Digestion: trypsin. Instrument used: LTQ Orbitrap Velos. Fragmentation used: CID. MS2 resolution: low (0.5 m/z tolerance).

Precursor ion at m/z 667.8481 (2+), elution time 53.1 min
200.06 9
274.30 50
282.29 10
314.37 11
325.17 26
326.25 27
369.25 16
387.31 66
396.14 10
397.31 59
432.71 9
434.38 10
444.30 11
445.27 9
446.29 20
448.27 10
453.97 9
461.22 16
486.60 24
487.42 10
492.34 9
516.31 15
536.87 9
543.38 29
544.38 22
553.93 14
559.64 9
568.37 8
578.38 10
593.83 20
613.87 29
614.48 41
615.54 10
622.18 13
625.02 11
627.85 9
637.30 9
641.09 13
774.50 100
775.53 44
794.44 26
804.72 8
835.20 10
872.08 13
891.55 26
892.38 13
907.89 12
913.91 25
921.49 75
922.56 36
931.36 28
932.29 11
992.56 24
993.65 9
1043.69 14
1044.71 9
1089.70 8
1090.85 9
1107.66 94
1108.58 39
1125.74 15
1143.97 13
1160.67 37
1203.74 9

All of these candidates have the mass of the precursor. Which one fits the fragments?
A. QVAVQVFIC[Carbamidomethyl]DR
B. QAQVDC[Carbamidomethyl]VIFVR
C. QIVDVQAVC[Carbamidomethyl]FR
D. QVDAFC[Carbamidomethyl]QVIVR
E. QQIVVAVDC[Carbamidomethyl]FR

Candidate D: QVDAFC[Carbamidomethyl]QVIVR.

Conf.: 0.99
Identified fragments:
y6	774.50
y9	1107.66
y7	921.49
y3	387.31
b4-NH3	397.31
y2	274.30
y6 13C	775.53
y5	614.48
y9 13C	1108.58
b10	1160.67
y7 13C	922.56
b5-H2O	543.38
b3-NH3	326.25
b3-H2O	325.17
y8	992.56
y3-H2O	369.25
y5 13C	615.54
y8 13C	993.65